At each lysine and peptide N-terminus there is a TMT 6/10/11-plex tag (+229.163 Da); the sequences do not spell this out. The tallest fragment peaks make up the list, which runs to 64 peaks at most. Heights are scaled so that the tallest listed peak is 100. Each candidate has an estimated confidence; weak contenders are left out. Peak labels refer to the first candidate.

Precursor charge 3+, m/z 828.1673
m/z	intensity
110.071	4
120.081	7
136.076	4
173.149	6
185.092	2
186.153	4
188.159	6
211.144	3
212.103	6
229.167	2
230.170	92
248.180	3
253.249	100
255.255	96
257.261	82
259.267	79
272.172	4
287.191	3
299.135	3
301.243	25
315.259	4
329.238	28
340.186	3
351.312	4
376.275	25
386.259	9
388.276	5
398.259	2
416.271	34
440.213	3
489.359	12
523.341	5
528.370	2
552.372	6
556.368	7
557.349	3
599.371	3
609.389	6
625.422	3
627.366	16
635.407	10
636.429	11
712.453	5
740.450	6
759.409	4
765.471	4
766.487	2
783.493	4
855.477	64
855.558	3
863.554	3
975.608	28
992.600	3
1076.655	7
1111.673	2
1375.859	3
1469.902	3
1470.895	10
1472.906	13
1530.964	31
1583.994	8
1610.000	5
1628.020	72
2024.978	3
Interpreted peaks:
120.081: F immonium
230.170: tag ion
299.135: int SPN
301.243: a1
329.238: b1
340.186: int PLE
376.275: y1
388.276: a2
398.259: b2-H2O
416.271: b2
440.213: int PNID
489.359: y2
552.372: int PPK
556.368: int PKT
599.371: a4
627.366: b4
636.429: y3
712.453: a5
740.450: b5
765.471: y4
855.477: b6
863.554: int PPKTPL
975.608: y6
1076.655: y7
1530.964: y9
1610.000: y10-H2O
1628.020: y10
First choice: VSPNIDPPKTPLEFLK (prob. 99%)
Modified residues: only the fixed ones
Chemical formula: C108[13C]12H195N22[15N]3O30
Monoisotopic mass: 2481.4815 Da
Bonds covered: 12 of 15
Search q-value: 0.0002
Measured neutral mass: 2481.480 Da
Residues whose order the peaks leave open: P3-N4, P8-K9, P11-L12

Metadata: organism=Lathyrus oleraceus subsp. oleraceus. Yellow pea seeds were treated with radio frequency processing and the protein isolate was analysed by TMT-labelled global proteomics. Runs are fractions of two TMT plexes; the mixed conditions are labelled within each run. The sample: material: seed protein isolate. Digestion protease: trypsin. The peptides were measured on Q Exactive.